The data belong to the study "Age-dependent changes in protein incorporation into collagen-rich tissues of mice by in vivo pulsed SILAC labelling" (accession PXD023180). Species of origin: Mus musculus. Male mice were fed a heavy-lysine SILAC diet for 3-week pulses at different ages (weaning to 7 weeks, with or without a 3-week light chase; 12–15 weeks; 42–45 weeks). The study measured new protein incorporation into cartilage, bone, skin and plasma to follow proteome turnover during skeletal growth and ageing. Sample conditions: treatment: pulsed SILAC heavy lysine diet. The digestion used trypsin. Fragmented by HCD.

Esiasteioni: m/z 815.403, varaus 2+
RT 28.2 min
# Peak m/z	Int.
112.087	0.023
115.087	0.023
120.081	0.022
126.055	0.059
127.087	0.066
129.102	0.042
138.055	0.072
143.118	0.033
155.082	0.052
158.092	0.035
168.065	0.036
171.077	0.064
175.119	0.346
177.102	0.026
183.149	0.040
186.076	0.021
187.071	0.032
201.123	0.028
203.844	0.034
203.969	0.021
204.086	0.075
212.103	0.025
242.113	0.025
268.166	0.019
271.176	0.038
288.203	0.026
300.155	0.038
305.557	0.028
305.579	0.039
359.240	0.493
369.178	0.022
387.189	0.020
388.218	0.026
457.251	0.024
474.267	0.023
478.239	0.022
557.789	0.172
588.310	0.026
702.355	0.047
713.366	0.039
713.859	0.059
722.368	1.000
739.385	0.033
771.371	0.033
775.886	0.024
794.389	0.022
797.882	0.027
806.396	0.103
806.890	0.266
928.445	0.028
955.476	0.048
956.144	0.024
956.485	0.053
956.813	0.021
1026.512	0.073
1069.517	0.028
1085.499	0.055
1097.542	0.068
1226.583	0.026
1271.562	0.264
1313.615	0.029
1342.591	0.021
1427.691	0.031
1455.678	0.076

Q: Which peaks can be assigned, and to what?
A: y_1 +R at 175.119, y_2 +L at 288.203, y_3 +A at 359.240, y_4 +D at 474.267, y_5 +N at 588.310, y_6 +N at 702.355, y_10++ at 557.789, y_13++ +LSE at 722.368, b_2 +AD at 187.071, b_3 +L at 300.155, b_4 +S at 387.189, b_9 at 928.445, b_12 +NND at 1271.562, b_13 +A at 1342.591, b_14 +L at 1455.678, y_1-NH3 at 158.092, y_2-NH3 at 271.176, y_8-NH3 at 955.476, y_8-NH3++ at 478.239, y_9-NH3 at 1026.512, y_10-NH3 at 1097.542, y_11-NH3 at 1226.583, y_12-NH3 at 1313.615, y_13-H2O++ at 713.366, y_13-NH3++ at 713.859, y_14-NH3++ at 771.371, b_4-H2O at 369.178, a_14 at 1427.691, precursor-H2O++ at 806.396, precursor-NH3++ at 806.890, int LS at 201.123, R-NH3 immonium at 112.087, y_8-NH3 isotope at 956.485

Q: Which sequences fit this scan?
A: ADLSEAANRNNDALR (secure)

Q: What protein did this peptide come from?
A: Vimentin (Vim, P20152), residues 296 to 310.

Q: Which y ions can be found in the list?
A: y1, y2, y3, y4, y5, y6, y10 and y13.